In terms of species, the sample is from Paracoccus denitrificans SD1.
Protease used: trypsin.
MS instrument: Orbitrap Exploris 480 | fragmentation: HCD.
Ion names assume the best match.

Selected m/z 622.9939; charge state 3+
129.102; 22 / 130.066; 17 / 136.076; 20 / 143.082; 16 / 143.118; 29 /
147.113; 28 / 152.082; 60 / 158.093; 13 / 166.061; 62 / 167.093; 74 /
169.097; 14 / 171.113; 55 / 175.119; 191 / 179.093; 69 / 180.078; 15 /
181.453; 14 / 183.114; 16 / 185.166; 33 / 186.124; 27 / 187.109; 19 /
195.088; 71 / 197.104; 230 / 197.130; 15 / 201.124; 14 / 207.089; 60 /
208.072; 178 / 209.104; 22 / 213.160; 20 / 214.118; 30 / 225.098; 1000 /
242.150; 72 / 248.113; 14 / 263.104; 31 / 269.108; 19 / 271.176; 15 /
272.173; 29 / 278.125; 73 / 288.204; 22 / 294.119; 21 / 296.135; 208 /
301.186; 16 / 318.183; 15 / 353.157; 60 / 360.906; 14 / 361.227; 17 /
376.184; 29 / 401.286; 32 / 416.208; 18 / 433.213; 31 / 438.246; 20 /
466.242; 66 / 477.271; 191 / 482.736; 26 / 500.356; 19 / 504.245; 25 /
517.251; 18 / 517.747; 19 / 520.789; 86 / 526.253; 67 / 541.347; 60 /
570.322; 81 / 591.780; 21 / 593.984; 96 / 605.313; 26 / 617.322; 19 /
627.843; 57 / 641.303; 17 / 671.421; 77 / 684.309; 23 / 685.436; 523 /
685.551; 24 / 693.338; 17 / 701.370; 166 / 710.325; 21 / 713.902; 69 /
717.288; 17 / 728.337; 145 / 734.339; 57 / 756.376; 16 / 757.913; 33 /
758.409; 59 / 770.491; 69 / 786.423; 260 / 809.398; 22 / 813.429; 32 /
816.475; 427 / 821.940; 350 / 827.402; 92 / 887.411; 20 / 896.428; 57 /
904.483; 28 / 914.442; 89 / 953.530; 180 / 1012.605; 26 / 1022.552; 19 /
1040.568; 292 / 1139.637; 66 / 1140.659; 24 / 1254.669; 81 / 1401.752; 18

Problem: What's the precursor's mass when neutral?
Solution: Using (m/z − 1.00728) × 3, the mass is 1865.960 Da.

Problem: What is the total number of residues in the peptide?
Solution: 17 amino acid residues.

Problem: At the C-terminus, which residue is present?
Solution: R (arginine).

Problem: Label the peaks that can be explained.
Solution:
175.12 → y1 +R
288.20 → y2 +L
401.29 → y3 +I
500.36 → y4 +V
685.44 → y6 +GQ
816.48 → y7 +M
953.53 → y8 +H
477.27 → y8 2+
1040.57 → y9 +S
520.79 → y9 2+
1139.64 → y10 +V
570.32 → y10 2+
1254.67 → y11 +D
627.84 → y11 2+
701.37 → y12 2+ +F
757.91 → y13 2+ +L
786.42 → y14 2+ +G
821.94 → y15 2+ +A
593.98 → y16 3+ +H
225.10 → b2 +SH
296.14 → b3 +A
353.16 → b4 +G
466.24 → b5 +L
728.34 → b7 +FD
827.40 → b8 +V
914.44 → b9 +S
526.25 → b10 2+ +H
684.31 → b13 2+ +MGQ
158.09 → y1-NH3
271.18 → y2-NH3
1022.55 → y9-H2O
813.43 → y15-NH3 2+
207.09 → b2-H2O
278.13 → b3-H2O
710.33 → b7-H2O
809.40 → b8-H2O
896.43 → b9-H2O
517.25 → b10-H2O 2+
197.10 → a2
438.25 → a5
617.32 → prec-NH3 3+
143.12 → internal-GL-CO
169.10 → internal-VS-H2O
171.11 → internal-GL
185.17 → internal-VI-CO
187.11 → internal-VS
209.10 → internal-HA
213.16 → internal-VI
242.15 → internal-AGL
263.10 → internal-FD
269.11 → internal-HM
318.18 → internal-GLF
376.18 → internal-LFD
758.41 → y13 2+ 13C

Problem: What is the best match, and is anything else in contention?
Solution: SHAGLFDVSHMGQVILR - 0.99